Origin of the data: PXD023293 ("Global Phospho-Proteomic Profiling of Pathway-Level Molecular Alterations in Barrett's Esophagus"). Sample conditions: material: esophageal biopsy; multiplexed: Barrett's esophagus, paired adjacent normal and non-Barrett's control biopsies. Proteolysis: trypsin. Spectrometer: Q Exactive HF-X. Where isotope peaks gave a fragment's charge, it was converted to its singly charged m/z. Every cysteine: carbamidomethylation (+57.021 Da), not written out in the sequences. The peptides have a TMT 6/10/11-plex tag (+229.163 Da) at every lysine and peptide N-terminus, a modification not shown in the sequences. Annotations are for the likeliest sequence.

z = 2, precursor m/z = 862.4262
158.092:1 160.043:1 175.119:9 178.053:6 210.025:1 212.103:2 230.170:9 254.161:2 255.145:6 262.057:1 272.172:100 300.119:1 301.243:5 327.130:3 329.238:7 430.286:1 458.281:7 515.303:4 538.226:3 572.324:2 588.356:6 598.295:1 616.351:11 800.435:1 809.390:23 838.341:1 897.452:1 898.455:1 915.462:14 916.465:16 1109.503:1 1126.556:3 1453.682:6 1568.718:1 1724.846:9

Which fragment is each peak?
175.119 [y1+], 272.172 [y2+], 598.295 [y5+], 809.390 [y7+], 329.238 [b1+], 458.281 [b2+], 515.303 [b3+], 616.351 [b4+], 800.435 [b6+], 915.462 [b7+], 1126.556 [b9+], 158.092 [y1-NH3+], 254.161 [y2-H2O+], 255.145 [y2-NH3+], 897.452 [b7-H2O+], 301.243 [a1+], 430.286 [a2+], 588.356 [a4+], 212.103 [PN internal], 300.119 [PSD internal], 327.130 [DPN internal], 538.226 [PNPND internal], 230.170 [intact tag], 898.455 [b7-H2O+ iso1]

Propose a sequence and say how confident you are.
VEGTPSDPNPNDPR
Confidence: near certain

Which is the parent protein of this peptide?
Mannose-1-phosphate guanylyltransferase regulatory subunit alpha (GMPPA, Q96IJ6), residues 353 to 366.

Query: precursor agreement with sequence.
A theoretical m/z of 862.4261 puts the error at +0.2 ppm.